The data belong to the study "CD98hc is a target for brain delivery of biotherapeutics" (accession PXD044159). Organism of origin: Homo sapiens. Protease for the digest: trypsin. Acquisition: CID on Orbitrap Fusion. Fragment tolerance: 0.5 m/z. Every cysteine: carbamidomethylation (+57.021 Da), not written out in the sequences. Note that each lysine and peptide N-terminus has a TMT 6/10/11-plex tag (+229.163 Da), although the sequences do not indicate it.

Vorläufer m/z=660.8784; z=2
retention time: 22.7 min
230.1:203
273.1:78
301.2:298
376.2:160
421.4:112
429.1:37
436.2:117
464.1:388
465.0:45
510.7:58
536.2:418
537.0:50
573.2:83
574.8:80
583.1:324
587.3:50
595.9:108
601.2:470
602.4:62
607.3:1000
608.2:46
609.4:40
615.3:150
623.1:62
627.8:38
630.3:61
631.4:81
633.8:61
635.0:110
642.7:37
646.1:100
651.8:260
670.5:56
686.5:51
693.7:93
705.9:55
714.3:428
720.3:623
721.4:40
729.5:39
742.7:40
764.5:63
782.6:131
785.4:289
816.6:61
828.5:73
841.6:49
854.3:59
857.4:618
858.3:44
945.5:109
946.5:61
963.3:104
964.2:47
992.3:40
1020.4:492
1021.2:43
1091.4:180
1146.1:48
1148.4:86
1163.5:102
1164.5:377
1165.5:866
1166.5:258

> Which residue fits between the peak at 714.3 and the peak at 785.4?
The match is alanine (A): gap 71.1, residue mass 71.0.

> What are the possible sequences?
{"AYHLACK": "confident, 99%"}

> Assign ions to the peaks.
273.1 a1 | 301.2 b1 | 376.2 y1 | 429.1 y5(2+) | 436.2 a2 | 464.1 b2 | 465.0 b2 iso1 | 510.7 y6(2+) | 536.2 y2 | 537.0 y2 iso1 | 573.2 a3 | 601.2 b3 | 602.4 b3 iso1 | 607.3 y3 | 608.2 y3 iso1 | 651.8 parent-H2O(2+) | 714.3 b4 | 720.3 y4 | 721.4 y4 iso1 | 785.4 b5 | 857.4 y5 | 858.3 y5 iso1 | 945.5 b6 | 946.5 b6 iso1 | 1020.4 y6